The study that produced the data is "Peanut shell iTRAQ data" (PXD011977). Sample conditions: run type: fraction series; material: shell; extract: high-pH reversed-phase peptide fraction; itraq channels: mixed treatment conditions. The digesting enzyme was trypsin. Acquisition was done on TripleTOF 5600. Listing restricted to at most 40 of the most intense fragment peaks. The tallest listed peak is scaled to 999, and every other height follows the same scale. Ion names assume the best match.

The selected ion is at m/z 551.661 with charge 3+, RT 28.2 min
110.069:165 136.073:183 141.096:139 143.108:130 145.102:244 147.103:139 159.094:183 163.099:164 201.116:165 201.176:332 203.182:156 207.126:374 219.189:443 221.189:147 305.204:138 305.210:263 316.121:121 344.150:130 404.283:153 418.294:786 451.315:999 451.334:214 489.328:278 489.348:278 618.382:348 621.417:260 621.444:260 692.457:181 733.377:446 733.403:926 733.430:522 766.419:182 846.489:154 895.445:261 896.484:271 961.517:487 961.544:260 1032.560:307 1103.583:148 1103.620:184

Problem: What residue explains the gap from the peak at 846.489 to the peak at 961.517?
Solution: The spacing of 115.028 matches aspartate (D), whose residue mass is 115.027.

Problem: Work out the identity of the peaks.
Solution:
451.315: y1+ +K[+304.2054]
621.417: y3+ +AV
692.457: y4+ +A
418.294: b1+ +[+304.2054]-L
489.328: b2+ +A
618.382: b3+ +E
733.403: b4+ +D
846.489: b5+ +I
961.517: b6+ +D
1032.560: b7+ +A
1103.583: b8+ +A
305.210: intact tag

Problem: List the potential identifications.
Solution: [+304.2054]-LAEDIDAAVK[+304.2054]
Est. probability: 0.99